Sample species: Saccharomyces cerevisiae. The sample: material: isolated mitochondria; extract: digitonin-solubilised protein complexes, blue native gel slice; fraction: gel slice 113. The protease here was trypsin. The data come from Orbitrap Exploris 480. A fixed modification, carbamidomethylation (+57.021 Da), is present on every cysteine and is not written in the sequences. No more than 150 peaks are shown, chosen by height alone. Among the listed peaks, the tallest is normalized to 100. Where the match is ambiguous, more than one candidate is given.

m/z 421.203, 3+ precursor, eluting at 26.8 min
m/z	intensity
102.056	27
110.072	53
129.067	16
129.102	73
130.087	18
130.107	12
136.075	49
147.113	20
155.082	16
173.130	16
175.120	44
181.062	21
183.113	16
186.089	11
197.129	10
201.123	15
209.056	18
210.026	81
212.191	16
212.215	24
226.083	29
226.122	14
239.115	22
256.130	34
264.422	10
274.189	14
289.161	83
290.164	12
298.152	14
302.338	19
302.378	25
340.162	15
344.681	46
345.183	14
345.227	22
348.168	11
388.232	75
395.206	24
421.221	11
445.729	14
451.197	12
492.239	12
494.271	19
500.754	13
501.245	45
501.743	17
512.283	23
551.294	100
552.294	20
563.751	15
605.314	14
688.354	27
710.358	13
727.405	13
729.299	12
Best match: ENQTTHYVGGR
Assignment confidence: firm, 99%
Calculated monoisotopic mass: 1260.5847 Da; Explained intensity: 51%; Source protein: NAD(P)H-hydrate epimerase (NNR1, P40165); Protein's organism: Saccharomyces cerevisiae; Residues whose order the peaks leave open: E1-Q3
Interpreted peaks: 175.120 y1 +R, 289.161 y3 +GG, 388.232 y4 +V, 551.294 y5 +Y, 688.354 y6 +H, 344.681 y6++, 395.206 y7++ +T, 445.729 y8++ +T, 500.754 y9-H2O++, 501.245 y9-NH3++, 226.083 b2-H2O, 102.056 a1, 239.115 TH internal, 340.162 TTH internal, 110.072 immonium H, 136.075 immonium Y, 290.164 y3 isotope, 345.183 y6++ isotope, 501.743 y9-NH3++ isotope, 552.294 y5 isotope